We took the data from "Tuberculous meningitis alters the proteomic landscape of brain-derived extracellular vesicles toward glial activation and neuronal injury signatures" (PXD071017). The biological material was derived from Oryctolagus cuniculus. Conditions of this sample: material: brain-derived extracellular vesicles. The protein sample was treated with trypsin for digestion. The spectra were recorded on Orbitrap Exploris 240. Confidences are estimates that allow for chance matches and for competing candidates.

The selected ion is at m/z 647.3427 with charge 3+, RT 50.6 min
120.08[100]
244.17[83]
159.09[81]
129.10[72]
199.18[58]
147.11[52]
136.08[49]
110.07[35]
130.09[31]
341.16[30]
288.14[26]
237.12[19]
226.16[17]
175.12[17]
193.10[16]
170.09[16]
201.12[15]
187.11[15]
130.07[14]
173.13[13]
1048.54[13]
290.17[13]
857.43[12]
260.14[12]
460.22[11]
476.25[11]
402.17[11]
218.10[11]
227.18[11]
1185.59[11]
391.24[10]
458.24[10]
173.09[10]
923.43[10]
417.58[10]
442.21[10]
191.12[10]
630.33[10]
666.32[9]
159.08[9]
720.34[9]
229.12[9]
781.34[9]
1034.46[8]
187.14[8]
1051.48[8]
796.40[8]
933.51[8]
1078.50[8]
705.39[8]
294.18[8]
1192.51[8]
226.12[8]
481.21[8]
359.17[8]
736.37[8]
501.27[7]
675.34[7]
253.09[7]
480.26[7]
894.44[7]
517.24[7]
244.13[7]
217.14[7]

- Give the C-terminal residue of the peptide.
  Lysine [K].

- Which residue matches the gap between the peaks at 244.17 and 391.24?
  The step is 147.07; phenylalanine (F) has residue mass 147.07 and matches it.

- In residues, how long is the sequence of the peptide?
  A total of 17 residues.

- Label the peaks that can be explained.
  [(147.11, "y1"), (244.17, "y2"), (391.24, "y3"), (705.39, "y6"), (933.51, "y8"), (1048.54, "y9"), (1185.59, "y10"), (857.43, "y15++"), (227.18, "b2"), (675.34, "b12++"), (129.10, "y1-H2O"), (130.09, "y1-NH3"), (226.16, "y2-H2O"), (666.32, "b12-H2O++"), (199.18, "a2"), (110.07, "H immonium"), (120.08, "F immonium")]

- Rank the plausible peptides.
  IIDKDGIHDLDNISFPK 0.99

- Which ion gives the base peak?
  The ion F immonium gives the peak at m/z 120.08; it corresponds to the immonium ion of phenylalanine.